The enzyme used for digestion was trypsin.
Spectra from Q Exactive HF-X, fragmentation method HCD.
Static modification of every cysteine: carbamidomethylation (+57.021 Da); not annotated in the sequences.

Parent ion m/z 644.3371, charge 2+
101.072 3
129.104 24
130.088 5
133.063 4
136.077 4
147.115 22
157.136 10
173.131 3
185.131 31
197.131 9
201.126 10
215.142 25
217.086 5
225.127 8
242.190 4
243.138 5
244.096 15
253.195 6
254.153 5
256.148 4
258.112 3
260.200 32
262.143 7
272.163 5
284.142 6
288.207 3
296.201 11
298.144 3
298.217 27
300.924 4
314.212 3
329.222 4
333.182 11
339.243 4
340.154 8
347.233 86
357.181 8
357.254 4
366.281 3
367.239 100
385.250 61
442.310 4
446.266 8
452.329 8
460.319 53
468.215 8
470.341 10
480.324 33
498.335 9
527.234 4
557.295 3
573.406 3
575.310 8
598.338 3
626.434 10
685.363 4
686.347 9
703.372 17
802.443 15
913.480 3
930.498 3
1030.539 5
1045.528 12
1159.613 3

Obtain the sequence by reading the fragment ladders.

For precursor m/z 644.3371 and charge 2+: neutral mass 1286.660 Da.

The y series is read from the C-terminus and starts from water plus a proton (19.018):
y1 147.115: +128.097 = K
y2 262.143: +115.028 = D
y3 333.182: +71.039 = A
y4 446.266: +113.084 = L/I
y5 575.310: +129.044 = E
y6 703.372: +128.062 = Q
y7 802.443: +99.071 = V
y8 930.498: +128.055 = Q
y9 1045.528: +115.030 = D
Delta mass, final y ion to intact peptide (MH+): 242.14 = perhaps E + L/I, or K + N (order unknown)

What the steps support is <242.14>DQVQELADK; they leave the rest open. Each L may be isoleucine.

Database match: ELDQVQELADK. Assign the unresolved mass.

242.14: EL, 242.127 by calculation
Whole peptide: calculated 1286.635 Da, measured 1286.660.

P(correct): 99%
Explained peaks:
imm(Q): 101.072
y1-H2O: 129.104
y1-NH3: 130.088
y1: 147.115
a2: 215.142
b2-H2O: 225.127
b2: 243.138
y2: 262.143
y3: 333.182
b3-H2O: 340.154
internal-LDQ: 357.181
y4: 446.266
b4-H2O: 468.215
y5-H2O: 557.295
y5: 575.310
y6-H2O: 685.363
y6-NH3: 686.347
y6: 703.372
y7: 802.443
y8-NH3: 913.480
y8: 930.498
y9: 1045.528